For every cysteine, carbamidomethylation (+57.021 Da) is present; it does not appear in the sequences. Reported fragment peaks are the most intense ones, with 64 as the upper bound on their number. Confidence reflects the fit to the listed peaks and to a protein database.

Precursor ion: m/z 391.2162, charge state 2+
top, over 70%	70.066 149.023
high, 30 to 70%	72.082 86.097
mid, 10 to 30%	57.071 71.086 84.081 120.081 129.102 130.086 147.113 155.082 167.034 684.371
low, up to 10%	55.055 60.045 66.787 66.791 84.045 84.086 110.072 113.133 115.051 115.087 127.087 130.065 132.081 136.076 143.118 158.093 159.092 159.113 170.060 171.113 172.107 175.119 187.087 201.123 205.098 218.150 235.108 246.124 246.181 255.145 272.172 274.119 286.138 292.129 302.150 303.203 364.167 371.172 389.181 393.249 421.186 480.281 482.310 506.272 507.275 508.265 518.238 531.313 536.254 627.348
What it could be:
  PGFSFVK (0.99)
Modified residues: none
Monoisotopic mass: 780.4170 Da
Error: +1.1 ppm
Share of listed intensity explained: 50%
Backbone bonds with an ion: 6 of 6
Protein's organism: Myxococcus xanthus
Measured neutral mass: 780.418 Da
What each peak is:
147.113: y(1)
246.181: y(2)
393.249: y(3)
480.281: y(4)
627.348: y(5)
684.371: y(6)
155.082: b(2)
302.150: b(3)
389.181: b(4)
536.254: b(5)
129.102: y(1)-H2O
130.086: y(1)-NH3
371.172: b(4)-H2O
518.238: b(5)-H2O
127.087: a(2)
205.098: int GF
235.108: int FS
274.119: int GFS-H2O
292.129: int GFS
60.045: imm. S
70.066: imm. P
72.082: imm. V
84.081: imm. K-NH3
120.081: imm. F

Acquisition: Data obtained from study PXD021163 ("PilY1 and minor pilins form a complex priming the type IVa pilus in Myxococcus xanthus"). Biological source: Myxococcus xanthus DK 1622. Conditions of this sample: strain: DK1622 derivative. Proteins were proteolysed with trypsin. Instrument of acquisition: Q Exactive.